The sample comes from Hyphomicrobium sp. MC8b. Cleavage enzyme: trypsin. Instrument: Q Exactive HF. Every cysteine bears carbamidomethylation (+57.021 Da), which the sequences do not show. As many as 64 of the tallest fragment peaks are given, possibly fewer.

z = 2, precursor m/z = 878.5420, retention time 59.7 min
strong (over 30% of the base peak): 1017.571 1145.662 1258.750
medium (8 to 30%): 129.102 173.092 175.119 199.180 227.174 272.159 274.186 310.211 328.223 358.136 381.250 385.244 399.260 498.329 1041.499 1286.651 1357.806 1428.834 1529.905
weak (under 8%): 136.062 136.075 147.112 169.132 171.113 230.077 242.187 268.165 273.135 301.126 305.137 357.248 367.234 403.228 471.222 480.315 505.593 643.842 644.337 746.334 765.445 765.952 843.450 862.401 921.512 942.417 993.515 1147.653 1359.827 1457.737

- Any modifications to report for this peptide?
  None.

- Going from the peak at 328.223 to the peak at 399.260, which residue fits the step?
  A difference of 71.037 is observed; it matches alanine (A), residue mass 71.037.

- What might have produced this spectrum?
    LITAVIKPFKLEEVR - 0.99

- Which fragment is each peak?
  175.12 = y(1); 274.19 = y(2); 403.23 = y(3); 1017.57 = y(8); 1145.66 = y(9); 1258.75 = y(10); 1357.81 = y(11); 1428.83 = y(12); 1529.91 = y(13); 765.45 = y(13)++; 227.17 = b(2); 328.22 = b(3); 399.26 = b(4); 498.33 = b(5); 310.21 = b(3)-H2O; 381.25 = b(4)-H2O; 480.32 = b(5)-H2O; 199.18 = a(2); 171.11 = int AV; 173.09 = int TA; 242.19 = int IK; 272.16 = int TAV; 385.24 = int ITAV; 765.95 = y(13)++ iso1